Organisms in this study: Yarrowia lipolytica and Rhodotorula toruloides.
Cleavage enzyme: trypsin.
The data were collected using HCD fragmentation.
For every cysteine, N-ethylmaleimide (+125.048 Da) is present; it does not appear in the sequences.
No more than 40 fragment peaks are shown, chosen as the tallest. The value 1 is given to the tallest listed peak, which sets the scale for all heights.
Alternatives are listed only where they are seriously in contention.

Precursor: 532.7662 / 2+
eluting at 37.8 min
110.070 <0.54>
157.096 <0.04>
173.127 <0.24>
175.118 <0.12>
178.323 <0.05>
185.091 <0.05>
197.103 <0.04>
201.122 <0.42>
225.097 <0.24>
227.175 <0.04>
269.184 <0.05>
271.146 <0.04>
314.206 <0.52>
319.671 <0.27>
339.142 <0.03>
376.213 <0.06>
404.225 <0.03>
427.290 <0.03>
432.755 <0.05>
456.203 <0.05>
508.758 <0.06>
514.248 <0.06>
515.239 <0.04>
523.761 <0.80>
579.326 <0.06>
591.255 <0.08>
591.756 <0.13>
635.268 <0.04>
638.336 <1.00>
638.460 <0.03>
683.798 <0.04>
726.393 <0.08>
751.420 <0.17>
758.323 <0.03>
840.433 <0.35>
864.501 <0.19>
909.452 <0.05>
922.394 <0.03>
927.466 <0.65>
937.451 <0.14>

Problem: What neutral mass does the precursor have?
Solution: The neutral mass is 1063.518 Da, from (m/z − 1.00728) × 2.

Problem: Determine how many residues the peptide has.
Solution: It contains 9 residues.

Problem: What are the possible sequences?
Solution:
* HSNFASFVR (0.99)

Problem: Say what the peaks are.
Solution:
| m/z | ion |
|---|---|
| 110.070 | immonium H |
| 175.118 | y1 |
| 197.103 | a2 |
| 225.097 | b2 |
| 339.142 | b3 |
| 404.225 | y3-NH3 |
| 523.761 | precursor-H2O++ |
| 579.326 | y5 |
| 726.393 | y6 |
| 840.433 | y7 |
| 909.452 | y8-H2O |
| 927.466 | y8 |

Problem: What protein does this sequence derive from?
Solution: Two-component response regulator (Rt10032_c16g5746, A0A511KMX2, Rhodotorula toruloides), residues 163 to 171; number of other genes with the same peptide: 2.

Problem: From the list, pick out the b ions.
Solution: b2 and b3.

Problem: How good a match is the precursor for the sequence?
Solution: Calculated m/z 532.7672 implies an error of -2.0 ppm.

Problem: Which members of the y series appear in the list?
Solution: y1, y5, y6, y7 and y8.